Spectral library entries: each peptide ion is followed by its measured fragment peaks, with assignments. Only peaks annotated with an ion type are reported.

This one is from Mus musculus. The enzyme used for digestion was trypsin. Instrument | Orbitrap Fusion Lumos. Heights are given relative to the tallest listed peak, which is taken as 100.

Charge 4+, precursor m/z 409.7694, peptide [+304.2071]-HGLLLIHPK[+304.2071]
110.071/100 [H immonium]
143.117/5 [int(GL-CO)]
171.113/2 [int(GL)]
199.180/5 [int(LL-CO)]
227.175/6 [int(LL)]
284.197/9 [int(GLL)]
305.214/20 [cleaved tag]
397.281/3 [int(GLLL)]
414.278/59 [a1]
442.273/46 [b1]
451.320/50 [y1]
471.300/8 [a2]
499.295/57 [b2]
548.373/90 [y2]
584.384/31 [a3]
612.379/73 [b3]
667.421/4 [y3-H2O]
685.432/10 [y3]
697.468/12 [a4]
725.463/61 [b4]
810.551/4 [a5]
838.546/17 [b5]
951.630/3 [b6]
Conf.: very high